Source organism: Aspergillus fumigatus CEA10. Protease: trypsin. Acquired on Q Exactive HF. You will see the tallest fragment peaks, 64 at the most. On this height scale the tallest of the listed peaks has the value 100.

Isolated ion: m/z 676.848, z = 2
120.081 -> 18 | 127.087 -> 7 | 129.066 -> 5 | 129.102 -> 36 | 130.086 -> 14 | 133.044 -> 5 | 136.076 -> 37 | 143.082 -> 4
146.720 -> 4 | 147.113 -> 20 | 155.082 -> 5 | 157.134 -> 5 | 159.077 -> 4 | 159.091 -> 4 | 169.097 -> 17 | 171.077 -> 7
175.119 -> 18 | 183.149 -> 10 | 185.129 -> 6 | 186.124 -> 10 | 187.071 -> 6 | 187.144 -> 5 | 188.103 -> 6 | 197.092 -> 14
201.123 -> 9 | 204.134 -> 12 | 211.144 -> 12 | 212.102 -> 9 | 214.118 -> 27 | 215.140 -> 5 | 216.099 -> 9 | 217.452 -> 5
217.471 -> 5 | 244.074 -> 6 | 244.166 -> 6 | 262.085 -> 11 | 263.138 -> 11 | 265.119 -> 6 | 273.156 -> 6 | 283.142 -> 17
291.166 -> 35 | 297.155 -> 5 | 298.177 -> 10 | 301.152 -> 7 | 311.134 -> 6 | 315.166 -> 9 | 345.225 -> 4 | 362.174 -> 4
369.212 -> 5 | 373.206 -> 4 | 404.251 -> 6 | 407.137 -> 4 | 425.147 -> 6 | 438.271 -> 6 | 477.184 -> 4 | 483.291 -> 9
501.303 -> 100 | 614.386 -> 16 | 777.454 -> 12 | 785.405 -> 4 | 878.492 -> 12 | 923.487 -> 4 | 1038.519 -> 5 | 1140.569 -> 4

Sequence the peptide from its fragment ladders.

The precursor's neutral mass is 1351.681 Da, given m/z 676.848 and charge 2+.

The y series is read from the C-terminus and starts from water plus a proton (19.018):
y1 147.113: +128.095 = K
y2 204.134: +57.021 = G
y3 291.166: +87.032 = S
y4 404.251: +113.085 = L/I
y5 501.303: +97.052 = P
y6 614.386: +113.083 = L/I
y7 777.454: +163.068 = Y
y8 878.492: +101.038 = T
y9 1038.519: +160.027 = C(+57.02)
Interval from the last y ion to the full peptide (MH+): 314.17 = a mass that would fit K + W

Here is the b series, read from the N-terminus and starting from a proton (1.007):
b2 214.118: +213.111 = a mass that would fit G + R, or N + V
b3 315.166: +101.048 = T

Together the steps give [213.111]TC[+57.0215]TYLPLSGK, with each open stretch written as its mass. L is written for L/I.

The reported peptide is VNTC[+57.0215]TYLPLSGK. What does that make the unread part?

213.111: VN, 213.111 by calculation
Peptide mass: 1351.681 Da (calculated).

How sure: very high, 99%
Assigned peaks: y1 (147.11) | y2 (204.13) | y3 (291.17) | y4 (404.25) | y5 (501.30) | y6 (614.39) | y7 (777.45) | y8 (878.49) | y9 (1038.52) | b2 (214.12) | b3 (315.17) | y1-H2O (129.10) | y1-NH3 (130.09) | y3-H2O (273.16) | y5-H2O (483.29) | b2-NH3 (197.09) | b3-H2O (297.16) | a2 (186.12) | internal LP-CO (183.15) | internal NT-CO (188.10) | internal LS (201.12) | internal LP (211.14) | internal NT (216.10) | internal TC[+57.0215]-H2O (244.07) | internal TC[+57.0215] (262.09) | internal TY (265.12) | internal PLS (298.18) | internal C[+57.0215]TY-H2O (407.14) | internal C[+57.0215]TY (425.15) | C(cam) immonium (133.04) | Y immonium (136.08)